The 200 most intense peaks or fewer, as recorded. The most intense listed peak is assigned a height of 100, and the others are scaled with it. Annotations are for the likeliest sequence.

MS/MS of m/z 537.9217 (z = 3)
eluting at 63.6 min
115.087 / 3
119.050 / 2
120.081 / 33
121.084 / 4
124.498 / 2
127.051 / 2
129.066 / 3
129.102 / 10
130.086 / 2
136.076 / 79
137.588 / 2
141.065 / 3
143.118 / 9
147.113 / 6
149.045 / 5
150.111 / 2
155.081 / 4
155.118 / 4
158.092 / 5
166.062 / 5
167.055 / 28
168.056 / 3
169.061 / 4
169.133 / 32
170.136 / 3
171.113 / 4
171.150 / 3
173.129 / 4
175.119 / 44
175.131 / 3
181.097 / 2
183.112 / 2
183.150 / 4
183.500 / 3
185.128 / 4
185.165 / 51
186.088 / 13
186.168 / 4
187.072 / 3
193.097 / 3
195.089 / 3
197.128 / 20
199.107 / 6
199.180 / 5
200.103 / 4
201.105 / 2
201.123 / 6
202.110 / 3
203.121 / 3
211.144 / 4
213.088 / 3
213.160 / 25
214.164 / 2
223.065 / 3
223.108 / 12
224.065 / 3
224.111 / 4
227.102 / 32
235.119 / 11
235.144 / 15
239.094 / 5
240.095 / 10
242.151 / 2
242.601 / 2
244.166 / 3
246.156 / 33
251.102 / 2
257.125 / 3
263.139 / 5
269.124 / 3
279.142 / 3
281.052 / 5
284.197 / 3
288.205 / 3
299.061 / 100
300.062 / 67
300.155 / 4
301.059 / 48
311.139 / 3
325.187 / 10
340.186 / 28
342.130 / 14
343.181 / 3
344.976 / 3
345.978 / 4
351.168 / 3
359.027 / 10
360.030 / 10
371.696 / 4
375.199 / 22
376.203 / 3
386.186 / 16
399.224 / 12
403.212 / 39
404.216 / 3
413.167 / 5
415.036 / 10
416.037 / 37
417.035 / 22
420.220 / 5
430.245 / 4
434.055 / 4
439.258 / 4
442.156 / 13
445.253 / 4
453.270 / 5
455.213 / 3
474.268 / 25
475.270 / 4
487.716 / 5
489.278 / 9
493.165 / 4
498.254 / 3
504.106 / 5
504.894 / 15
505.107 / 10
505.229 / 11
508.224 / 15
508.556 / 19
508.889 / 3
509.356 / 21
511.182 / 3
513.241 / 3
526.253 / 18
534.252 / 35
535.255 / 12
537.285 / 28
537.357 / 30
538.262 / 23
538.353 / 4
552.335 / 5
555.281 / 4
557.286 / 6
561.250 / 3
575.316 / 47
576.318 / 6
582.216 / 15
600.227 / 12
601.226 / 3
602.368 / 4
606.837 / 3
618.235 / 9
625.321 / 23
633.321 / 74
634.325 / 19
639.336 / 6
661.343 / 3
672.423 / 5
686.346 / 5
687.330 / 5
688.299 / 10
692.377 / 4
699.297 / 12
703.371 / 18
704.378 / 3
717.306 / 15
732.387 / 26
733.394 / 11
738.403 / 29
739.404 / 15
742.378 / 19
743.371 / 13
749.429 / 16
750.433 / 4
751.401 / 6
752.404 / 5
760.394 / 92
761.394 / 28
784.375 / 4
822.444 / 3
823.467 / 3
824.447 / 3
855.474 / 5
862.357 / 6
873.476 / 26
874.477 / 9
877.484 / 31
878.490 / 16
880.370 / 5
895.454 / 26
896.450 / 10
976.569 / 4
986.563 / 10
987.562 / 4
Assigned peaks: y1 +R (175.12); y3 +PM (403.21); y3++ (202.11); y4 +M (534.25); y5 +V (633.32); y6 +V (732.39); y7 +Y (895.45); b2 +EG (187.07); b7 (618.24); b8 +V (717.31); b9 +Y (880.37); y1-NH3 (158.09); y3-NH3 (386.19); b2-H2O (169.06); b5-H2O (442.16); b7-H2O (600.23); b8-H2O (699.30); b9-H2O (862.36); imm. Y (136.08); y3 isotope (404.22); y4 isotope (535.26); b7-H2O isotope (601.23); y5 isotope (634.33); y6 isotope (733.39); y7 isotope (896.45)
Peptide call: EGGDTSAVYVVMPMR
Posterior probability: 99%
Modified residues: none
Explained intensity: 22%
Organism: Paracoccus denitrificans
Neutral mass: 1610.743 Da
Order taken from the database: E1-G2, G3-A7, P13-M14

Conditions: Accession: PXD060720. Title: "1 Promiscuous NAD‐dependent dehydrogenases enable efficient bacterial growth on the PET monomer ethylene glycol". Taxonomy: Paracoccus denitrificans SD1. The study asks which enzymes let Paracoccus denitrificans grow on the PET monomer ethylene glycol. Label-free whole-cell proteomics compared cells grown on ethylene glycol with cells grown on glyoxylate, and also profiled laboratory-evolved strains grown on ethylene glycol. Conditions of this sample: material: cells. Cleavage enzyme: trypsin. Fragmentation: HCD; instrument: Orbitrap Exploris 480.